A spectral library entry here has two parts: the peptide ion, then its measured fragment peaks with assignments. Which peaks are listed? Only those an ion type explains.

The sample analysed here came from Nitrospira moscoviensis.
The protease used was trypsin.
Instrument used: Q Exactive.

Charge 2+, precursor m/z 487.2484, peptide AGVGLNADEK
72.0810 100 imm V
84.0445 4 imm E-H2O
84.0808 17 imm K-NH3
86.0964 39 imm L/I
87.0554 3 imm N
88.0393 5 imm D
101.0708 9 a2
102.0546 11 imm E
129.0653 9 b2
129.1015 47 y1-H2O
130.0858 5 y1-NH3
143.1168 4 internal GL-CO
147.1118 13 y1
157.0964 6 internal GV
158.0915 4 internal NA-CO
171.1120 3 internal GL
186.0865 5 internal NA
214.1171 3 internal GVG
228.1315 7 b3
258.1429 11 y2-H2O
276.1541 11 y2
285.1537 6 b4
373.1709 3 y3-H2O
391.1835 12 y3
462.2145 4 y4
576.2598 12 y5
689.3442 6 y6
746.3635 26 y7
Reliability: almost certain

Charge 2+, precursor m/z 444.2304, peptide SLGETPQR
70.0656 8 imm P
74.0603 2 imm T
84.0446 5 imm E-H2O
86.0966 60 imm L/I
101.0708 6 imm Q
102.0548 7 imm E
112.0868 2 imm R-NH3
143.1172 7 internal LG-CO
158.0913 3 y1-NH3
159.0756 5 internal GE-CO
171.1114 2 internal LG
173.1276 100 a2
175.1181 14 y1
187.0704 6 internal GE
201.1222 15 b2
226.1164 2 internal PQ
258.1432 5 b3
286.1482 2 y2-NH3
288.1171 2 internal GET
303.1758 6 y2
383.2010 6 y3-NH3
400.2283 9 y3
501.2754 13 y4
630.3151 3 y5
669.3277 3 y6-H2O
687.3386 34 y6
Reliability: almost certain

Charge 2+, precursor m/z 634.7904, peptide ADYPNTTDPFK
88.0393 4 imm D
120.0806 20 imm F
129.1017 35 y1-H2O
130.0859 9 y1-NH3
136.0751 100 imm Y
147.1123 23 y1
159.0761 4 a2
169.0599 4 b2-H2O
187.0701 11 b2
212.1017 3 internal PN
217.1319 4 internal PF-CO
245.1272 7 internal PF
277.1535 4 y2-NH3
294.1793 8 y2
332.1220 3 b3-H2O
391.2326 29 y3
460.2260 7 y8^2+
529.2258 13 internal PNTTD
607.3041 3 y5
708.3519 6 y6
902.4248 5 y8-NH3
919.4393 16 y8
Reliability: almost certain